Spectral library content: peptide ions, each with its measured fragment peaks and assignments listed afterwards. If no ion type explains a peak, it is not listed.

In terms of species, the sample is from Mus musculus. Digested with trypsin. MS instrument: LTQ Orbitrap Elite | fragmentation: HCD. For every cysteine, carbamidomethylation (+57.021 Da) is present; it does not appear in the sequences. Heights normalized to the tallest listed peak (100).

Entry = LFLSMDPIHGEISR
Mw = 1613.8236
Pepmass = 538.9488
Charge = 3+
# mass/charge;int;Annotation
120.081;83;imm F
175.119;22;y1
183.150;21;int. PI-CO
195.088;11;int. HG
201.124;18;int. LS
211.144;20;int. PI
233.165;100;a2
261.160;53;b2
349.684;23;y6++
447.193;8;int. LSMD
454.753;62;y8++
512.267;21;y9++
561.302;30;y5
577.787;20;y10++
621.304;82;y11++
668.843;12;y12-H2O++
677.847;96;y12++
698.362;32;y6
751.381;18;y13++
908.499;43;y8
1023.528;11;y9
//
Certainty: almost certain, 99%